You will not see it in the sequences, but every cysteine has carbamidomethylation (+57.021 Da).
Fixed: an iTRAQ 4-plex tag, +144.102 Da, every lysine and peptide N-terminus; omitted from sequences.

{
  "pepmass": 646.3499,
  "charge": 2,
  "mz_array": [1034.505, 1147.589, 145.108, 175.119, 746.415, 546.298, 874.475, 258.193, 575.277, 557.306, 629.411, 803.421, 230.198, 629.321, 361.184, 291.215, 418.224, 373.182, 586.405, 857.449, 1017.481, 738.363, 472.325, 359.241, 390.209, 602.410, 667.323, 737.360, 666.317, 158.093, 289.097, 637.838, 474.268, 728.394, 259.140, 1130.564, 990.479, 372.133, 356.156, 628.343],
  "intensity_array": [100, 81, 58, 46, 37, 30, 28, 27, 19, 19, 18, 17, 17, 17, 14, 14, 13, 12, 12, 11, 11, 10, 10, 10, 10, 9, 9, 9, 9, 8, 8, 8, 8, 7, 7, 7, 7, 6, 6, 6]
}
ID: ICQTVGVNTR (99%)
PTMs: only the fixed ones | Error: +1.3 ppm | Intensity explained: 63% | Protein's organism: Mus musculus | Order not shown by the fragments: T4-V5, N8-T9
Interpreted peaks: y1 = 175.12; y3 = 390.21; y5 = 546.30; y7 = 746.42; y8 = 874.48; y9 = 1034.51; b1 = 258.19; b2 = 418.22; b6 = 803.42; y1-NH3 = 158.09; y2-NH3 = 259.14; y3-NH3 = 373.18; y6-NH3 = 628.34; y8-NH3 = 857.45; y9-NH3 = 1017.48; b4-H2O = 629.32; b5-H2O = 728.39; a1 = 230.20; precursor-NH3++ = 637.84; int. CQ = 289.10; tag ion = 145.11

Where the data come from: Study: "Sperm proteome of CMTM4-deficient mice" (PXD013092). Origin (species): Mus musculus. Experimental condition: material: sperm; itraq mix: Cmtm4 knockout and wild type. Cleaved with trypsin. Run on Q Exactive.